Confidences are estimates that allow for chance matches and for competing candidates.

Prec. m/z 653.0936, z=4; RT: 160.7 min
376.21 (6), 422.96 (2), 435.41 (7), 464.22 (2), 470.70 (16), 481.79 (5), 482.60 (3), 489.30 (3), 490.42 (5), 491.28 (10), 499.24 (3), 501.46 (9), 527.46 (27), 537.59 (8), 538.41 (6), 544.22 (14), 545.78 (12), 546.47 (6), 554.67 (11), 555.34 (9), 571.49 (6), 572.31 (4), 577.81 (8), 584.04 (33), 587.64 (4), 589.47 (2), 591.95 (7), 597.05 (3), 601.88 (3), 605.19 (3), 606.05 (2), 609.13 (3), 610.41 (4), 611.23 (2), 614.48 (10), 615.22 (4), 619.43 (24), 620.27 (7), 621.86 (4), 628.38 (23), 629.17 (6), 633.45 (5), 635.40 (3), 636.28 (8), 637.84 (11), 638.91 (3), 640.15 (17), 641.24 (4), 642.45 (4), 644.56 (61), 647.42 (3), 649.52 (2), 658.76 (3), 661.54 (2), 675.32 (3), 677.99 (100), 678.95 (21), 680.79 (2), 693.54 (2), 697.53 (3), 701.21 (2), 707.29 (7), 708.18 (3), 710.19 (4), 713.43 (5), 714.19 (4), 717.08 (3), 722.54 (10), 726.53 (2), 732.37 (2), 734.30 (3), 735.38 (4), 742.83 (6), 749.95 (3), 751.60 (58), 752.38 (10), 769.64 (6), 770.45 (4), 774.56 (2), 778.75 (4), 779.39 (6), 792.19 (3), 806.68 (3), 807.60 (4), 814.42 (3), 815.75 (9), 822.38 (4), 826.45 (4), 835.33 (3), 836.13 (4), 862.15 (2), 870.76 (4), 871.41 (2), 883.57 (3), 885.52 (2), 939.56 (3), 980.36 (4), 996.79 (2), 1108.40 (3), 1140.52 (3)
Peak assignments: 376.21: y1, 491.28: y2, 619.43: y3, 732.37: y4, 470.70: y6^2, 527.46: y7^2, 584.04: y8^2, 677.99: y10^2, 751.60: y11^2, 501.46: y11^3, 815.75: y12^2, 544.22: y12^3, 577.81: y13^3, 464.22: b4, 636.28: b6, 822.38: b7, 980.36: b9, 554.67: b10^2, 628.38: b11^2, 722.54: b13^2, 545.78: b10-18^2, 620.27: y3 iso1
Top hit: LNHVGDWGTQFGMLIAHLQDK(+229.16), 99%
Modifications: a TMT 6/10/11-plex tag on K21
Chemical formula: C115[13C]4H182N31[15N]O32S
Mass error: +1.1 ppm
Bond coverage: 14 of 20
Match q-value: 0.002
Protein match: Arginine--tRNA ligase, cytoplasmic (RARS1, P54136)
Protein's organism: Homo sapiens
Observed mass: 2608.345 Da
Stretches of unproven order: L1-V4, G5-D6, G12-M13, A16-H17

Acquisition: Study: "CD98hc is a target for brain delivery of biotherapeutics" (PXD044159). The sample derives from Homo sapiens. The peptides result from digestion with trypsin. Tandem mass spectra were obtained on Orbitrap Fusion by means of CID fragmentation. Fragment masses are of low resolution, good to about 0.5 m/z.